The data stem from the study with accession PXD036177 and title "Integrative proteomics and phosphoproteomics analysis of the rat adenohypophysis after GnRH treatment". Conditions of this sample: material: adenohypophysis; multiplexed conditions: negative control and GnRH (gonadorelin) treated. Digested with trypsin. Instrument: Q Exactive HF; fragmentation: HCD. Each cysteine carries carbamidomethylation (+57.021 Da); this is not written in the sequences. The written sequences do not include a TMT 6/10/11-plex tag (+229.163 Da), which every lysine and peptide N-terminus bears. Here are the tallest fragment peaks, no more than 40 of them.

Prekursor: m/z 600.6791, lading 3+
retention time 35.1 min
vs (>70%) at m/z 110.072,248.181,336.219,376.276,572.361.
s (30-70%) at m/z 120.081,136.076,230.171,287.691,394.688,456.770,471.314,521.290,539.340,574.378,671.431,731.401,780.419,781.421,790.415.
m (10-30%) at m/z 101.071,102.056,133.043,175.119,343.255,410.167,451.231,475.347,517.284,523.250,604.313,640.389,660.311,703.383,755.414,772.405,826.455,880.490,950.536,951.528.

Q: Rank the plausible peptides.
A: TADSVSPLEPPTK
Confidence: 99%
Close rivals: none

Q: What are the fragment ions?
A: imm(E) 102.056, whole tag 230.171, y3^2 287.691, y4^2 336.219, y1 376.276, b3 517.284, y3 574.378, b4 604.313, y4 671.431, b5 703.383, b6-H2O 772.405, b6 790.415

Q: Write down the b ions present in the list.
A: b3, b4, b5 and b6.

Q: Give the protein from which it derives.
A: Synergin gamma (Synrg, Q9JKC9), residues 671 to 683.

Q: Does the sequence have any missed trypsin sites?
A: The peptide contains none.